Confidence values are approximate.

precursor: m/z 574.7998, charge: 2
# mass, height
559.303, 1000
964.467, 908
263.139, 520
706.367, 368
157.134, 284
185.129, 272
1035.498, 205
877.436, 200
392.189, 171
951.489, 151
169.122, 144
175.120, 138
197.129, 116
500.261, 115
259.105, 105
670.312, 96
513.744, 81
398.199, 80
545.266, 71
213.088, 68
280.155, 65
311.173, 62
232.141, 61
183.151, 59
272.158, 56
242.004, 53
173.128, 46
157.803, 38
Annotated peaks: {"a2": 157.134, "y1": 175.120, "b2": 185.129, "PV internal": 197.129, "y2": 232.141, "SGN internal": 259.105, "b3": 272.158, "y5++": 280.155, "b4-H2O": 311.173, "y5": 559.303, "y6": 706.367, "y8": 877.436, "y9": 964.467, "y10": 1035.498}
Call: LASGNFPVMGR, 99%
Modified residues: none
Calculated mass: 1147.5808 Da
Precursor mass error: +3.7 ppm
Matched intensity: 69%
Bond coverage: 7 of 10
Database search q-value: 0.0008
Protein's organism: Arabidopsis thaliana
Neutral mass: 1147.585 Da
Specificity: one end was not made by the enzyme

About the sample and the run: Sample origin: Arabidopsis thaliana. For digestion, trypsin was used.